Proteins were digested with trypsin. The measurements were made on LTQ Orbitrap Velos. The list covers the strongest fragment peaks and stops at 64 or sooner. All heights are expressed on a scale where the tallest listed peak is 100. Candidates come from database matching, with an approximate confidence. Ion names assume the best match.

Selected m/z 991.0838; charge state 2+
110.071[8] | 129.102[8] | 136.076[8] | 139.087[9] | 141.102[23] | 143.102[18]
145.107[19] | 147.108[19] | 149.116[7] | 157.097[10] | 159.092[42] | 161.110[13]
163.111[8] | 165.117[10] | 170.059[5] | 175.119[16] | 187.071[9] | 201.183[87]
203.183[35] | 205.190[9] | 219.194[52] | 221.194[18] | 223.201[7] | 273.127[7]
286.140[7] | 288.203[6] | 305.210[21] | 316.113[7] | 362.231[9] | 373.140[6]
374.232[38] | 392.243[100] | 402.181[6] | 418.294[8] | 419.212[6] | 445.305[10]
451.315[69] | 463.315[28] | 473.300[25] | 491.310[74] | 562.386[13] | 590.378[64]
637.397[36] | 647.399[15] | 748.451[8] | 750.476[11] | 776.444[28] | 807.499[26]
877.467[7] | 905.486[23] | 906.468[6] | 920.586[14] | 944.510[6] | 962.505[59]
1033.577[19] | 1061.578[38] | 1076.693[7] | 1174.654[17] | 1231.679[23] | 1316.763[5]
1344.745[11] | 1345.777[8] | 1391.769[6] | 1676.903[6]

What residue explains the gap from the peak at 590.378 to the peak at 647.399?
The difference is 57.021, which corresponds to glycine (G), residue mass 57.021.

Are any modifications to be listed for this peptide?
Yes, it is modified: an iTRAQ 8-plex tag on the N-terminus and an iTRAQ 8-plex tag on K13.

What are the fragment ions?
[(451.315, "y1"), (637.397, "y2"), (750.476, "y3"), (807.499, "y4"), (920.586, "y5"), (1391.769, "y10"), (392.243, "b1"), (491.310, "b2"), (590.378, "b3"), (647.399, "b4"), (776.444, "b5"), (905.486, "b6"), (962.505, "b7"), (1061.578, "b8"), (1174.654, "b9"), (1231.679, "b10"), (1344.745, "b11"), (1316.763, "y9-H2O"), (473.300, "b2-H2O"), (463.315, "a2"), (562.386, "a3"), (748.451, "a5"), (1033.577, "a8"), (129.102, "int. VG-CO"), (157.097, "int. VG"), (187.071, "int. GE"), (286.140, "int. VGE"), (316.113, "int. GEE"), (159.092, "Imm-W"), (305.210, "cleaved tag")]

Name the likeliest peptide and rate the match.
{"[iTRAQ8plex]-SVVGEEGVLGLWK[iTRAQ8plex]": 0.99}